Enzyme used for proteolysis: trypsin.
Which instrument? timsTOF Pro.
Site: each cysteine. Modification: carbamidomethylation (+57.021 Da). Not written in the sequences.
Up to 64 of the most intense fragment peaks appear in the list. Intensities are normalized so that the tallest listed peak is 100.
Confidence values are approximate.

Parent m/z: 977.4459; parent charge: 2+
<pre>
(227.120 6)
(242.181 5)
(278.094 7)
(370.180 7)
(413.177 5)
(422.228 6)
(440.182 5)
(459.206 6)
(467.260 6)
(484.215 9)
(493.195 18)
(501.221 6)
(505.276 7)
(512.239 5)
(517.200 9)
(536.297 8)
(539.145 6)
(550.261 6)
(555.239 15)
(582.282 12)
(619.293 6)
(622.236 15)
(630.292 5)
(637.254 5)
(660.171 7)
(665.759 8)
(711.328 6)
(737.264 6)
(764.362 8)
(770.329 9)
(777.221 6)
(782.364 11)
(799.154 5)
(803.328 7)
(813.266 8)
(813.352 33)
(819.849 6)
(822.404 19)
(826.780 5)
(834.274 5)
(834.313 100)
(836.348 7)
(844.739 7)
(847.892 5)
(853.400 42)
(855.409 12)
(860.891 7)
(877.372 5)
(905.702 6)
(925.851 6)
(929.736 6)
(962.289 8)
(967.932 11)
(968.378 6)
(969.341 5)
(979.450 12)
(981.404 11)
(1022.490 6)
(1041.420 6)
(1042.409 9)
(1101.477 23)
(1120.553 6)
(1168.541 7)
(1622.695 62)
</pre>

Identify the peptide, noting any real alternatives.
{"VAQPADEAAPAVPDEPM(+15.99)ET": "90%"}

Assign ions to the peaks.
493.195 -> y4; 622.236 -> y5; 737.264 -> y6; 834.313 -> y7; 1101.477 -> y10; 467.260 -> b5; 582.282 -> b6; 711.328 -> b7; 782.364 -> b8; 853.400 -> b9; 1120.553 -> b12; 764.362 -> b8-H2O; 555.239 -> int(PADEAA)

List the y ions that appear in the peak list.
y4, y5, y6, y7 and y10.

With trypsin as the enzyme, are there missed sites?
Zero missed sites.